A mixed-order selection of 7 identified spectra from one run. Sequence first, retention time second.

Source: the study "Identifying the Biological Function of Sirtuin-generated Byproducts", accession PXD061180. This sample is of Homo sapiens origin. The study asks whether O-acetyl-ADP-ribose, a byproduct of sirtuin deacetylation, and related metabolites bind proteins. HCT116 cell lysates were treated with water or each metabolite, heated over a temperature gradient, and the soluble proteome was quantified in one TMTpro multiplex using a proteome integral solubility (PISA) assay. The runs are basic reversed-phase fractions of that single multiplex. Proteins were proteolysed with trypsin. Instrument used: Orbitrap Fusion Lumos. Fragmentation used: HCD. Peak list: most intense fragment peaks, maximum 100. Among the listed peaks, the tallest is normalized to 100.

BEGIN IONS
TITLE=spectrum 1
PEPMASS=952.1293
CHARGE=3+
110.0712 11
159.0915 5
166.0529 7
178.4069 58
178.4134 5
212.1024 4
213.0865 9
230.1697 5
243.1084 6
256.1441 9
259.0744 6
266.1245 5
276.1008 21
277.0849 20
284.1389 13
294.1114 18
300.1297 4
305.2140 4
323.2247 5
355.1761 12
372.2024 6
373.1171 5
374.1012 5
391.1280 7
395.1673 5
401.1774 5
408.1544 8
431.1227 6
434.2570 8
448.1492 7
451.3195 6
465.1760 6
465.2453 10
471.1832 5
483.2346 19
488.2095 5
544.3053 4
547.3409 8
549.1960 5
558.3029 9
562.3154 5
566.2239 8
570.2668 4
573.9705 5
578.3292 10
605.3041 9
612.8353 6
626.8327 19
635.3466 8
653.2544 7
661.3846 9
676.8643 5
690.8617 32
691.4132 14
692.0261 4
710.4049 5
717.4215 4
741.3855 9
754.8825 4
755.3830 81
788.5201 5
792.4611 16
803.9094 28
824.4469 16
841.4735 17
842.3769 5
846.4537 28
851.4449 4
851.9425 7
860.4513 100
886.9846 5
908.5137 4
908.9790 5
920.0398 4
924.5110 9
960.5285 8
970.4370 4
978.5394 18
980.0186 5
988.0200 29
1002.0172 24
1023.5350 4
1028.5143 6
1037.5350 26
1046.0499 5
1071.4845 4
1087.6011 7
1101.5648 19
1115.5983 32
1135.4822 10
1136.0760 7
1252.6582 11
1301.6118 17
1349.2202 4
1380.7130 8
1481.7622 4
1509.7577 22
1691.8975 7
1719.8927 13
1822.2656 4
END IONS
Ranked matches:
- [+304.2071]-C[+57.0215]ILTWHHQEPLPWAQSTGNQM[+15.9949]	firm, 99%
Annotation: 166.0529: y1 | 294.1114: y2 | 408.1544: y3 | 465.1760: y4 | 566.2239: y5 | 653.2544: y6 | 1135.4822: y10 | 465.2453: b1 | 578.3292: b2 | 691.4132: b3 | 792.4611: b4 | 978.5394: b5 | 1115.5983: b6 | 558.3029: b6^2+ | 1252.6582: b7 | 626.8327: b7^2+ | 1380.7130: b8 | 690.8617: b8^2+ | 1509.7577: b9 | 755.3830: b9^2+ | 803.9094: b10^2+ | 1719.8927: b11 | 860.4513: b11^2+ | 908.9790: b12^2+ | 1002.0172: b13^2+ | 1037.5350: b14^2+ | 1101.5648: b15^2+ | 276.1008: y2-H2O | 277.0849: y2-NH3 | 391.1280: y3-NH3 | 401.1774: y4-CH4SO | 448.1492: y4-NH3 | 549.1960: y5-NH3 | 1071.4845: y10-CH4SO | 960.5285: b5-H2O | 851.4449: b11-H2O^2+ | 851.9425: b11-NH3^2+ | 1136.0760: b16-H2O^2+ | 1087.6011: a6 | 1481.7622: a9 | 1691.8975: a11 | 243.1084: int NQ | 256.1441: int PW-CO | 266.1245: int HQ | 284.1389: int PW | 300.1297: int GNQ | 355.1761: int PWA | 395.1673: int HQE | 483.2346: int PWAQ | 570.2668: int PWAQS | 110.0712: imm H | 159.0915: imm W | 305.2140: whole tag
Retention time: 63.0 min

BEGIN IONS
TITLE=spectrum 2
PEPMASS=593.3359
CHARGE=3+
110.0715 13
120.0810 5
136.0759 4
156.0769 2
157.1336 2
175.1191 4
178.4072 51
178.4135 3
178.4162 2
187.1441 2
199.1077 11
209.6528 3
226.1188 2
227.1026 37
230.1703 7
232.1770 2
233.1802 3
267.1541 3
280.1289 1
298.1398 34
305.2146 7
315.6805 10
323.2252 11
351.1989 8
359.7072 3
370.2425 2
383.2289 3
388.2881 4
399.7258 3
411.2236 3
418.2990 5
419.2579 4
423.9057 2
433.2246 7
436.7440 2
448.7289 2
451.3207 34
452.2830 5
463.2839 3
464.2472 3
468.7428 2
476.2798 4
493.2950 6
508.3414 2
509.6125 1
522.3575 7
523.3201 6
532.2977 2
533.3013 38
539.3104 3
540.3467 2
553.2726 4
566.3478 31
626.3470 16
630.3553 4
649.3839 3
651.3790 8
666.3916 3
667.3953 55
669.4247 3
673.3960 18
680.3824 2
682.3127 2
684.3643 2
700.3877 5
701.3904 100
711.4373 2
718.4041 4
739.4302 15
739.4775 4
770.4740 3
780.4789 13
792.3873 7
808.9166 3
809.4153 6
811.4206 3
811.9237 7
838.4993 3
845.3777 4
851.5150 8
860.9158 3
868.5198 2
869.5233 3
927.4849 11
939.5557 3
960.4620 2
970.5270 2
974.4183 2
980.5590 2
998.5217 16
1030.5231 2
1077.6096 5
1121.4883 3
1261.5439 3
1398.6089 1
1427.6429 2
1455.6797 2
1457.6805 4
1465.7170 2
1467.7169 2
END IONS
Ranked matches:
- [+304.2071]-NGGPAPEAITDK[+304.2071]	firm, 99%
Annotation: 451.3207: y1 | 566.3478: y2 | 667.3953: y3 | 780.4789: y4 | 851.5150: y5 | 980.5590: y6 | 1077.6096: y7 | 539.3104: y7^2+ | 680.3824: y11^2+ | 419.2579: b1 | 476.2798: b2 | 533.3013: b3 | 630.3553: b4 | 701.3904: b5 | 927.4849: b7 | 998.5217: b8 | 649.3839: y3-H2O | 684.3643: b5-NH3 | 673.3960: a5 | 970.5270: a8 | 199.1077: int PE-CO | 226.1188: int GPA | 227.1026: int PE | 280.1289: int APE-H2O | 298.1398: int APE | 411.2236: int PEAI | 305.2146: whole tag
Retention time: 21.1 min

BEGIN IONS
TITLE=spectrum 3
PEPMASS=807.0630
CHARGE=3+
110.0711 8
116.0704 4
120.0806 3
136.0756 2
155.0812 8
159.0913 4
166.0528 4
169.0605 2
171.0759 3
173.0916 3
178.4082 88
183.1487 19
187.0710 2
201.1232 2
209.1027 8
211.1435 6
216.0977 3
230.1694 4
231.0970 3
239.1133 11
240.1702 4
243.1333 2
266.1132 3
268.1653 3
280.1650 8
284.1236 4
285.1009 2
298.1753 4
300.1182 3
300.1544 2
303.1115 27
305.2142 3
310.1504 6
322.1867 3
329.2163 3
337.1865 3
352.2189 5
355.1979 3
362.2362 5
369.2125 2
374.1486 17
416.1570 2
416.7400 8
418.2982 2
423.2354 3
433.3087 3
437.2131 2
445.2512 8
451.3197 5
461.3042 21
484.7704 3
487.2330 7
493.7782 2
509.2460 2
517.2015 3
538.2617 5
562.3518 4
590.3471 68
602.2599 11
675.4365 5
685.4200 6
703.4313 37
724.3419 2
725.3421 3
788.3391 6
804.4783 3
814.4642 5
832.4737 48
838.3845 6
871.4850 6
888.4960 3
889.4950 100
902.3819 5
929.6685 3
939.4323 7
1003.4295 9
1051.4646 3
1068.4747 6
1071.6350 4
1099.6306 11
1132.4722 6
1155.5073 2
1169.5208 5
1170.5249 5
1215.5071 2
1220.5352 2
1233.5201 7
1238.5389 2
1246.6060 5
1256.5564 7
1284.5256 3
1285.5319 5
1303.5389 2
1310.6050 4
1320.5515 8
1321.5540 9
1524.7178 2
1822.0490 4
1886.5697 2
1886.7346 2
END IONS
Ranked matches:
- [+304.2071]-GVEIEGPLSTETNWDIAHM[+15.9949]	good, 95%
Annotation: 166.0528: y1 | 303.1115: y2 | 374.1486: y3 | 487.2330: y4 | 602.2599: y5 | 788.3391: y6 | 902.3819: y7 | 1003.4295: y8 | 1132.4722: y9 | 1233.5201: y10 | 1320.5515: y11 | 362.2362: b1 | 461.3042: b2 | 590.3471: b3 | 703.4313: b4 | 832.4737: b5 | 889.4950: b6 | 1099.6306: b8 | 239.1133: y2-CH4SO | 285.1009: y2-H2O | 310.1504: y3-CH4SO | 423.2354: y4-CH4SO | 538.2617: y5-CH4SO | 724.3419: y6-CH4SO | 838.3845: y7-CH4SO | 939.4323: y8-CH4SO | 1068.4747: y9-CH4SO | 1169.5208: y10-CH4SO | 1215.5071: y10-H2O | 1256.5564: y11-CH4SO | 685.4200: b4-H2O | 814.4642: b5-H2O | 871.4850: b6-H2O | 433.3087: a2 | 562.3518: a3 | 675.4365: a4 | 804.4783: a5 | 1071.6350: a8 | 155.0812: int GP | 169.0605: int EG-H2O | 183.1487: int PL-CO | 187.0710: int EG | 201.1232: int LS | 209.1027: int AH | 211.1435: int PL | 216.0977: int TN | 231.0970: int TE | 243.1333: int EI | 266.1132: int EGP-H2O | 268.1653: int GPL | 280.1650: int PLS-H2O | 284.1236: int EGP | 298.1753: int PLS | 300.1544: int IEG | 322.1867: int IAH | 355.1979: int GPLS | 416.1570: int NWD | 437.2131: int DIAH | 517.2015: int TNWD | 110.0711: imm H | 159.0913: imm W | 305.2142: whole tag | 1170.5249: y10-CH4SO M+1 | 1321.5540: y11 M+1
Retention time: 72.9 min

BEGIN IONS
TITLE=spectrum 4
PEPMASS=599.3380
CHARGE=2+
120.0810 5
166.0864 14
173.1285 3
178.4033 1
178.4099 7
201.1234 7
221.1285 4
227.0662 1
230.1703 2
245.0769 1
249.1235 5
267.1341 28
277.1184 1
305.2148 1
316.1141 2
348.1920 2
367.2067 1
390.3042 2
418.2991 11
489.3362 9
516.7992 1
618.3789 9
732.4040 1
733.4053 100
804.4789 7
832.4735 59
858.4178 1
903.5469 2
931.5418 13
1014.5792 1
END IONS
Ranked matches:
- [+304.2071]-LAEDVVTF	firm, 99%
Annotation: 166.0864: y1 | 267.1341: y2 | 418.2991: b1 | 489.3362: b2 | 618.3789: b3 | 733.4053: b4 | 832.4735: b5 | 931.5418: b6 | 249.1235: y2-H2O | 348.1920: y3-H2O | 1014.5792: b7-H2O | 390.3042: a1 | 804.4789: a5 | 903.5469: a6 | 173.1285: int VT-CO | 201.1234: int VT | 227.0662: int ED-H2O | 245.0769: int ED | 316.1141: int AED | 120.0810: imm F | 305.2148: whole tag
Retention time: 75.4 min

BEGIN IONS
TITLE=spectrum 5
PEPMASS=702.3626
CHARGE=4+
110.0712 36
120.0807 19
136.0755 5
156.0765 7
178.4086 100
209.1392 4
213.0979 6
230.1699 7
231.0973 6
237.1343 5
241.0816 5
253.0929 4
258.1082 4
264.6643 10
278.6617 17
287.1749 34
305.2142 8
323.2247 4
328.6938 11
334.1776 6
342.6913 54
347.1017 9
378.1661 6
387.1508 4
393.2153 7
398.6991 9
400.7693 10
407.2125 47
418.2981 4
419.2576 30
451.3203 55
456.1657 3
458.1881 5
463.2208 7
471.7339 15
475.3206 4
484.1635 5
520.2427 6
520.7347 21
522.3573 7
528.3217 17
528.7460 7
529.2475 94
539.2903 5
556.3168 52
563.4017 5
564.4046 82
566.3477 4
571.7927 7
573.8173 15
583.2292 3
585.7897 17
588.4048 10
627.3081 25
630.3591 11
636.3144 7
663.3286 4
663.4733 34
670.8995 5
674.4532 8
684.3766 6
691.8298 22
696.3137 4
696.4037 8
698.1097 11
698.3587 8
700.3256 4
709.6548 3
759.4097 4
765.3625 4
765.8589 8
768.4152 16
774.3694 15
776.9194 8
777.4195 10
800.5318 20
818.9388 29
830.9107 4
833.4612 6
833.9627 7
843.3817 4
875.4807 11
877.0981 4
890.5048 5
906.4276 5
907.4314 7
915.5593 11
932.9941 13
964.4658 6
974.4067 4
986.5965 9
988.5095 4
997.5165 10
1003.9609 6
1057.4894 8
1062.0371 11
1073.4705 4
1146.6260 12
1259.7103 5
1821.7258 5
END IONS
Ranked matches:
- [+304.2071]-NHQEEDLTEFLC[+57.0215]AN[+0.9840]HVLK[+304.2071]	firm, 99%
Annotation: 451.3203: y1 | 564.4046: y2 | 663.4733: y3 | 800.5318: y4 | 400.7693: y4^2+ | 915.5593: y5 | 986.5965: y6 | 1146.6260: y7 | 573.8173: y7^2+ | 1259.7103: y8 | 630.3591: y8^2+ | 768.4152: y10^2+ | 818.9388: y11^2+ | 875.4807: y12^2+ | 932.9941: y13^2+ | 997.5165: y14^2+ | 1062.0371: y15^2+ | 419.2576: b1 | 556.3168: b2 | 278.6617: b2^2+ | 684.3766: b3 | 342.6913: b3^2+ | 407.2125: b4^2+ | 471.7339: b5^2+ | 1057.4894: b6 | 529.2475: b6^2+ | 585.7897: b7^2+ | 636.3144: b8^2+ | 774.3694: b10^2+ | 830.9107: b11^2+ | 1003.9609: b14^2+ | 759.4097: y10-H2O^2+ | 988.5095: y14-H2O^2+ | 539.2903: b2-NH3 | 334.1776: b3-NH3^2+ | 398.6991: b4-NH3^2+ | 463.2208: b5-NH3^2+ | 520.2427: b6-H2O^2+ | 520.7347: b6-NH3^2+ | 627.3081: b8-H2O^2+ | 691.8298: b9-H2O^2+ | 765.3625: b10-H2O^2+ | 765.8589: b10-NH3^2+ | 528.3217: a2 | 698.1097: p-NH3^4+ | 209.1392: int HV-CO | 231.0973: int TE | 237.1343: int HV | 253.0929: int N[+0.9840]H | 258.1082: int QE | 347.1017: int C[+57.0215]AN[+0.9840] | 378.1661: int TEF | 387.1508: int QEE | 484.1635: int C[+57.0215]AN[+0.9840]H | 110.0712: imm H | 120.0807: imm F | 305.2142: whole tag | 698.3587: p-NH3^4+ M+1
Retention time: 67.7 min

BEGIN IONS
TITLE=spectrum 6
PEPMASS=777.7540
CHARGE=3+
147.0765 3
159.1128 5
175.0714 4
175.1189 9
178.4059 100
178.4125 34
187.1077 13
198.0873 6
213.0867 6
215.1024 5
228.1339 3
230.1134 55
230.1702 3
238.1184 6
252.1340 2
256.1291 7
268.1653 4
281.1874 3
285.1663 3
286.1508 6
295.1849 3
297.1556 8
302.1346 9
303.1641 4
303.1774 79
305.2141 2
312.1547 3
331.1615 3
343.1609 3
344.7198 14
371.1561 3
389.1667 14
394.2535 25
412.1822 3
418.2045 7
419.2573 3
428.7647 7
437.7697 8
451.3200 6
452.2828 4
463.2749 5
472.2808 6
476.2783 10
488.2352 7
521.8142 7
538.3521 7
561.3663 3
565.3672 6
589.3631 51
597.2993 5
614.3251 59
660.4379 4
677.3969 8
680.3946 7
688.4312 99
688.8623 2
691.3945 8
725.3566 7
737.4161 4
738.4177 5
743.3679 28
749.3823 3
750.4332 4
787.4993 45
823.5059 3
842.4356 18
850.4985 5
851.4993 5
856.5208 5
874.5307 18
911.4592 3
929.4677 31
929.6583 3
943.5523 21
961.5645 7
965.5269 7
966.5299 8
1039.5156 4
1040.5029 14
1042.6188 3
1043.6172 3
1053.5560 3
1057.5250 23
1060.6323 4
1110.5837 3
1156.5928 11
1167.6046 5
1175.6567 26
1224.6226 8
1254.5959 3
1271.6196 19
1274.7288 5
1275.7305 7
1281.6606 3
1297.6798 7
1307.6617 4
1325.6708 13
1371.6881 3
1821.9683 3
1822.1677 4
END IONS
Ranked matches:
- [+304.2071]-NGLVVSSVDVQSVEPVDQR	firm, 99%
Annotation: 175.1189: y1 | 303.1774: y2 | 418.2045: y3 | 614.3251: y5 | 743.3679: y6 | 842.4356: y7 | 929.4677: y8 | 1057.5250: y9 | 1156.5928: y10 | 1271.6196: y11 | 419.2573: b1 | 476.2783: b2 | 589.3631: b3 | 688.4312: b4 | 787.4993: b5 | 874.5307: b6 | 961.5645: b7 | 1060.6323: b8 | 1175.6567: b9 | 1274.7288: b10 | 285.1663: y2-H2O | 286.1508: y2-NH3 | 597.2993: y5-NH3 | 725.3566: y6-H2O | 911.4592: y8-H2O | 1039.5156: y9-H2O | 1040.5029: y9-NH3 | 1254.5959: y11-NH3 | 856.5208: b6-H2O | 943.5523: b7-H2O | 1042.6188: b8-H2O | 561.3663: a3 | 660.4379: a4 | 147.0765: int SS-CO | 159.1128: int VS-CO | 175.0714: int SS | 187.1077: int VS | 215.1024: int VD | 228.1339: int VQ | 302.1346: int SVD | 312.1547: int PVD | 343.1609: int DVQ | 389.1667: int SSVD | 305.2141: whole tag | 1043.6172: b8-H2O M+1 | 1275.7305: b10 M+1
Retention time: 50.3 min

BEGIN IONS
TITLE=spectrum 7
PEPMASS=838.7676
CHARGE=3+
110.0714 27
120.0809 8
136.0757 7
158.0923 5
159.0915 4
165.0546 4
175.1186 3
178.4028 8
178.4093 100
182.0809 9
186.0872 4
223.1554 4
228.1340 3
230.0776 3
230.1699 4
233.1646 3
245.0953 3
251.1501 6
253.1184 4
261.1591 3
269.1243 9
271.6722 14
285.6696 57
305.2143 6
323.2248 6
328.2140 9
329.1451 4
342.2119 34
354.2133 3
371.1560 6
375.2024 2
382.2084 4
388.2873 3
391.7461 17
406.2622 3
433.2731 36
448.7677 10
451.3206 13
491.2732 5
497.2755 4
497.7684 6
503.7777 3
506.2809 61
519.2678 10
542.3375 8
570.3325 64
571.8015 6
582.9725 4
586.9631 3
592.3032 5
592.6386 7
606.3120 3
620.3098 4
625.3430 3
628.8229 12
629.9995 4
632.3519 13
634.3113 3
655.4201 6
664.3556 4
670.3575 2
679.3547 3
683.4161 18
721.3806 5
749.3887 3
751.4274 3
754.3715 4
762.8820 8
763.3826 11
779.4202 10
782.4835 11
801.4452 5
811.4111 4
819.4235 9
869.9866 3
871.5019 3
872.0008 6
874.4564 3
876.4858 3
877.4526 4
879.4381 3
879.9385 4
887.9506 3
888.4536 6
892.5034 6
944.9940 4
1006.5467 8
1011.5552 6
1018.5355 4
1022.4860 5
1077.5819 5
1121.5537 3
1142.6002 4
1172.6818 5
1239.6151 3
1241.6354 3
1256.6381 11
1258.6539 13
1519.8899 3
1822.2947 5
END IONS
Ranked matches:
- [+304.2071]-QHIVNDMNPGNLHLFINAY	firm, 99%
Annotation: 182.0809: y1 | 253.1184: y2 | 877.4526: y7 | 1258.6539: y11 | 433.2731: b1 | 570.3325: b2 | 285.6696: b2^2+ | 683.4161: b3 | 342.2119: b3^2+ | 782.4835: b4 | 391.7461: b4^2+ | 448.7677: b5^2+ | 1011.5552: b6 | 506.2809: b6^2+ | 1142.6002: b7 | 571.8015: b7^2+ | 1256.6381: b8 | 628.8229: b8^2+ | 762.8820: b11^2+ | 819.4235: b12^2+ | 887.9506: b13^2+ | 1241.6354: y11-NH3 | 497.2755: b6-H2O^2+ | 497.7684: b6-NH3^2+ | 1239.6151: b8-NH3 | 620.3098: b8-NH3^2+ | 754.3715: b11-NH3^2+ | 879.4381: b13-NH3^2+ | 542.3375: a2 | 655.4201: a3 | 158.0923: int NA-CO | 186.0872: int NA | 223.1554: int HI-CO | 228.1340: int NL | 230.0776: int ND | 233.1646: int LF-CO | 251.1501: int HI | 261.1591: int LF | 269.1243: int NPG | 329.1451: int VND | 375.2024: int FIN | 382.2084: int PGNL | 519.2678: int PGNLH | 632.3519: int PGNLHL | 110.0714: imm H | 120.0809: imm F | 136.0757: imm Y | 305.2143: whole tag | 763.3826: b11^2+ M+1 | 879.9385: b13-NH3^2+ M+1 | 888.4536: b13^2+ M+1
Retention time: 80.2 min